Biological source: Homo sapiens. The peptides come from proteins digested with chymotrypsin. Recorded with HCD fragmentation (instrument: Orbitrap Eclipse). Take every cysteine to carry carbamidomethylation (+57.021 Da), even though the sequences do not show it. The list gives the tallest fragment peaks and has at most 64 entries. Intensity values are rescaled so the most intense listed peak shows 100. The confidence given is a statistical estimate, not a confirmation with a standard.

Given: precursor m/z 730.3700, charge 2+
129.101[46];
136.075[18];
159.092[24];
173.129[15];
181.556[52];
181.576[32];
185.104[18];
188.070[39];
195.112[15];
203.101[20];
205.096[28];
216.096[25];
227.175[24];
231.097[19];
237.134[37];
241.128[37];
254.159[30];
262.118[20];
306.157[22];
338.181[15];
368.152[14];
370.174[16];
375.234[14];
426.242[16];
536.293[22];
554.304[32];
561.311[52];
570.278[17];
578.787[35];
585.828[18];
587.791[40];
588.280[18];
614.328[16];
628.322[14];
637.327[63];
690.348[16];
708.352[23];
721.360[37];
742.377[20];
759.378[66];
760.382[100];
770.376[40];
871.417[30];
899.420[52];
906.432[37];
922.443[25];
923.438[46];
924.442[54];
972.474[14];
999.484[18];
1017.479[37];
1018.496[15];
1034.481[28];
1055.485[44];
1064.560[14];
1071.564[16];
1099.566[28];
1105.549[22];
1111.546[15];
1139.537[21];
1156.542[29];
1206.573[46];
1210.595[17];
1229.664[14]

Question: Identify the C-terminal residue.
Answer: W (tryptophan).

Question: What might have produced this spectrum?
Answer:
- PRTAQSEETRVW (prob. 0.99)

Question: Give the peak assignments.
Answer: 205.096 is y1 | 561.311 is y4 | 690.348 is y5 | 906.432 is y7 | 1034.481 is y8 | 1206.573 is y10 | 254.159 is b2 | 426.242 is b4 | 554.304 is b5 | 770.376 is b7 | 899.420 is b8 | 578.787 is b10++ | 628.322 is b11++ | 237.134 is b2-NH3 | 338.181 is b3-NH3 | 536.293 is b5-H2O | 1139.537 is b10-NH3 | 570.278 is b10-NH3++ | 742.377 is a7 | 721.360 is p-H2O++ | 159.092 is immonium W

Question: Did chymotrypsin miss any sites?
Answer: No site was missed.

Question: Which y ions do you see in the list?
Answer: y1, y4, y5, y7, y8 and y10.